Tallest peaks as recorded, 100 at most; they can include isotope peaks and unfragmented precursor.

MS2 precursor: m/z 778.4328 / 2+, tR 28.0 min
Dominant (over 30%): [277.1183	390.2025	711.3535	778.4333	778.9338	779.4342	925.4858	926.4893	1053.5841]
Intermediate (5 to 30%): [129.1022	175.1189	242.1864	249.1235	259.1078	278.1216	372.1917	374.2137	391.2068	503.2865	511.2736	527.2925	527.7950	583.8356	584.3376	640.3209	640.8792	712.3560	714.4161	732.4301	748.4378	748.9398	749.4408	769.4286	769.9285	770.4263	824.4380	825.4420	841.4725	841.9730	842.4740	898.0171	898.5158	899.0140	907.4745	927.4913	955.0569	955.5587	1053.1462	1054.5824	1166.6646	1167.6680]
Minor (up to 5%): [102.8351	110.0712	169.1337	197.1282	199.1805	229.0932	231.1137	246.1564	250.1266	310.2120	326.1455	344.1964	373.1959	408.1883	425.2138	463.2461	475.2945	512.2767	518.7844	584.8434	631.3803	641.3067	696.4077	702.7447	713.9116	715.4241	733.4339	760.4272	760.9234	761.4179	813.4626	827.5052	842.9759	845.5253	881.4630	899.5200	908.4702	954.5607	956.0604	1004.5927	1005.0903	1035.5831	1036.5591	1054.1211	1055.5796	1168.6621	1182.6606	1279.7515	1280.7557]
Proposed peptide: EFILKTLAEHGAAR
Estimated probability: 99%
Alternative assignments: none
Modifications: none
Molecular formula: C70H114N20O20
Explained intensity: 79%
Bonds covered: 12 of 13
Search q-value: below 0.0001
Taxon: Akkermansia muciniphila
Precursor neutral mass: 1554.851 Da
Order taken from the database: G11-A12
Peaks accounted for: y1 (175.1189), y2 (246.1564), y4 (374.2137), y5 (511.2736), y6 (640.3209), y7 (711.3535), y8 (824.4380), y9 (925.4858), y9²⁺ (463.2461), y10 (1053.5841), y10²⁺ (527.2925), y11 (1166.6646), y11²⁺ (583.8356), y12 (1279.7515), y13²⁺ (713.9116), b2 (277.1183), b3 (390.2025), b4 (503.2865), b5 (631.3803), b6 (732.4301), b10 (1182.6606), y9-H2O (907.4745), y10-NH3 (1036.5591), y10-NH3²⁺ (518.7844), b2-H2O (259.1078), b3-H2O (372.1917), b6-H2O (714.4161), b7-H2O (827.5052), a2 (249.1235), a4 (475.2945), parent-H2O²⁺ (769.4286), parent²⁺ (778.4333), int. LK (242.1864), imm H (110.0712), a2 iso1 (250.1266), b2 iso1 (278.1216), b3-H2O iso1 (373.1959), b3 iso1 (391.2068), y5 iso1 (512.2767), y10²⁺ iso1 (527.7950), y11²⁺ iso1 (584.3376), y11²⁺ iso2 (584.8434), y7 iso1 (712.3560), b6-H2O iso1 (715.4241), b6 iso1 (733.4339), parent-H2O²⁺ iso1 (769.9285), parent-H2O²⁺ iso2 (770.4263), parent²⁺ iso1 (778.9338), parent²⁺ iso2 (779.4342), y8 iso1 (825.4420), y9-H2O iso1 (908.4702), y9 iso1 (926.4893), y9 iso2 (927.4913), y10 iso1 (1054.5824), y10 iso2 (1055.5796), y11 iso1 (1167.6680), y11 iso2 (1168.6621), y12 iso1 (1280.7557)

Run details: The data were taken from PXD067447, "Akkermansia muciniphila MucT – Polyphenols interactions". Taxonomy: Akkermansia muciniphila ATCC BAA-835. Sample details: strain: MucT (ATCC BAA-835); material: cells; medium: basal medium; treatment: vehicle control; time: 21 h. Protein cleavage by trypsin. Spectra from Orbitrap Exploris 480, fragmentation method HCD.